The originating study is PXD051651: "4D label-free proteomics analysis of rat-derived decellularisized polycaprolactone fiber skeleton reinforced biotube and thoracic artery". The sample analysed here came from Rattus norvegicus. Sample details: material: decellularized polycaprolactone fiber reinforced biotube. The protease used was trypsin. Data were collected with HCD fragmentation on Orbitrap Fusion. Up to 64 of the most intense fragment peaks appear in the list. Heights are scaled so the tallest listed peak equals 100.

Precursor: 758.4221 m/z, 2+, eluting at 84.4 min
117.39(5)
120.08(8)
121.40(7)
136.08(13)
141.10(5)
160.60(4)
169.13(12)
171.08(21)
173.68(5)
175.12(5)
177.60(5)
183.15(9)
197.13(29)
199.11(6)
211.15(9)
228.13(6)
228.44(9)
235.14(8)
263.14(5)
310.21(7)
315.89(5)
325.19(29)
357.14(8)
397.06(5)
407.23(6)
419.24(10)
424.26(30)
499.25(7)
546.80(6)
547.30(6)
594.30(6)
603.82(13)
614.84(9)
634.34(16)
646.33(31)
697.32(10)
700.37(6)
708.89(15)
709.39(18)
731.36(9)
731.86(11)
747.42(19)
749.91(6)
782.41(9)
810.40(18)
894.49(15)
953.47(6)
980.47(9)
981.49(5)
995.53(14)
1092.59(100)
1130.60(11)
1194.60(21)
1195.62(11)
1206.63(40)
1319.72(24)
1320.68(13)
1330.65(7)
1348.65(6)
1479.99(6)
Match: VPINPTFISMAIGR, high, 99%
Mods: none
Error: +1.1 ppm
Intensity explained: 59%
Bond coverage: 10 of 13
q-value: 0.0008
Protein: WASH complex subunit 5 (Washc5, A0A8I6AFP0)
Observed mass: 1514.830 Da
Residues the ladder does not order: M10-G13
Ion assignments: 120.08 is imm F, 169.13 is a2, 175.12 is y1, 183.15 is int PI-CO, 197.13 is b2, 199.11 is int PT, 211.15 is int PI, 228.13 is int IN, 310.21 is b3, 325.19 is int PIN, 407.23 is b4-NH3, 424.26 is b4, 546.80 is y10++, 547.30 is y5, 603.82 is y11++, 634.34 is y6, 700.37 is y13-NH3++, 708.89 is y13++, 709.39 is y13++ isotope, 747.42 is y7, 749.91 is prec-NH3++, 894.49 is y8, 995.53 is y9, 1092.59 is y10, 1206.63 is y11, 1319.72 is y12